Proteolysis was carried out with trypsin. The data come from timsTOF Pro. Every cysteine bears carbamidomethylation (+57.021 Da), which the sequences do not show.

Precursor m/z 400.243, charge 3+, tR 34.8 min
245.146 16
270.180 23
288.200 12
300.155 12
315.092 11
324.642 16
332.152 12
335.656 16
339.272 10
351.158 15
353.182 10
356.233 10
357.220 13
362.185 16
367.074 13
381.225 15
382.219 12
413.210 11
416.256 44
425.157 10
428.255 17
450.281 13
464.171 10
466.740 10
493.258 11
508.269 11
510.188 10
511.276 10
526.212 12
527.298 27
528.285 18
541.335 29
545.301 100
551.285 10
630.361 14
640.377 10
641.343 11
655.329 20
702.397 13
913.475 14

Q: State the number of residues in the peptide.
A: 10 residues long.

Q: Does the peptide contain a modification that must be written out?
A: No reportable modification.

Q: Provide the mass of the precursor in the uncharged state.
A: 1197.707 Da; that is (m/z − 1.00728) times 3.

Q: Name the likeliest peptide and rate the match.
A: GKIEILEQLR
Est. probability: 99%

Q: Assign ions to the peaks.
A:
- y2, 288.20
- y3, 416.26
- b4, 428.26
- y4-H2O, 527.30
- y4-NH3, 528.29
- b5, 541.34
- y4, 545.30
- y5-H2O, 640.38

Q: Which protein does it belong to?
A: UTP--glucose-1-phosphate uridylyltransferase (CCNA_03752, A0A0H3CCD6), residues 89 to 98.